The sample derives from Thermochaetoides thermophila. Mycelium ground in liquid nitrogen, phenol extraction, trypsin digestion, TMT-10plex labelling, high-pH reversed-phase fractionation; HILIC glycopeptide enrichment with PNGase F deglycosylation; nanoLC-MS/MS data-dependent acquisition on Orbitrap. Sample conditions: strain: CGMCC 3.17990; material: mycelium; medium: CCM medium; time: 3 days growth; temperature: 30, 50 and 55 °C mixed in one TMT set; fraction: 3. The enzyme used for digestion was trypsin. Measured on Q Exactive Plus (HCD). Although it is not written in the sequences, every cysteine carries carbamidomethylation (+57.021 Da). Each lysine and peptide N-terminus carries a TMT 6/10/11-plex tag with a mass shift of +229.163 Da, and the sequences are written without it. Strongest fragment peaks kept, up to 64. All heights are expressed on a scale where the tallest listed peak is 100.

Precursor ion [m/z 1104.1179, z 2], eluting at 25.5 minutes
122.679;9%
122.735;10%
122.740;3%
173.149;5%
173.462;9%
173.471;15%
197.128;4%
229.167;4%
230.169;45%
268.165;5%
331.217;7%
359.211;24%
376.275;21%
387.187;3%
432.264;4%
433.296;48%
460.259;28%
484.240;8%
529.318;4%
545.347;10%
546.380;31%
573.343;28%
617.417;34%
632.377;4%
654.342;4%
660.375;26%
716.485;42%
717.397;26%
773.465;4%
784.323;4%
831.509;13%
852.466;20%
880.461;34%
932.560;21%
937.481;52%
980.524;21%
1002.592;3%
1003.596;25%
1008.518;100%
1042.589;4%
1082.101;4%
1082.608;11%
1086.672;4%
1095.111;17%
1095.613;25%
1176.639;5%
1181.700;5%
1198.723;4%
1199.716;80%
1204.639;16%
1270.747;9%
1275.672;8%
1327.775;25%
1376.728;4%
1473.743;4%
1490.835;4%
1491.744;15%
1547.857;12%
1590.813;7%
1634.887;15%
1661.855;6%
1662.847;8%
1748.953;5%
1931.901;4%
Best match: ETLSGYGAPVATDVALGK, probability 0.99
Mods: only the fixed ones | Elemental formula: C93[13C]8H165N21[15N]2O31 | Calculated monoisotopic mass: 2206.2251 Da | Backbone bonds with an ion: 16 of 17 | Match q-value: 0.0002 | Taxon: Chaetomium thermophilum | Order not shown by the fragments: P9-V10
Ion assignments:
122.679;9% unknown
122.735;10% unknown
122.740;3% unknown
173.149;5% unknown
173.462;9% unknown
173.471;15% unknown
197.128;4% internal-PV
229.167;4% unknown
230.169;45% whole tag
268.165;5% internal-APV
331.217;7% a1+
359.211;24% b1+
376.275;21% y1+
387.187;3% internal-VATD
432.264;4% a2+
433.296;48% y2+
460.259;28% b2+
484.240;8% internal-PVATD
529.318;4% unknown
545.347;10% a3+
546.380;31% y3+
573.343;28% b3+
617.417;34% y4+
632.377;4% a4+
654.342;4% unknown
660.375;26% b4+
716.485;42% y5+
717.397;26% b5+
773.465;4% unknown
784.323;4% unknown
831.509;13% y6+
852.466;20% a6+
880.461;34% b6+
932.560;21% y7+
937.481;52% b7+
980.524;21% a8+
1002.592;3% unknown
1003.596;25% y8+
1008.518;100% b8+
1042.589;4% unknown
1082.101;4% unknown
1082.608;11% unknown
1086.672;4% unknown
1095.111;17% precursor-H2O++
1095.613;25% precursor-NH3++
1176.639;5% a10+
1181.700;5% y10-H2O+
1198.723;4% unknown
1199.716;80% y10+
1204.639;16% b10+
1270.747;9% y11+
1275.672;8% b11+
1327.775;25% y12+
1376.728;4% b12+
1473.743;4% b13-H2O+
1490.835;4% y13+
1491.744;15% b13+
1547.857;12% y14+
1590.813;7% b14+
1634.887;15% y15+
1661.855;6% b15+
1662.847;8% b15+ M+1
1748.953;5% unknown
1931.901;4% unknown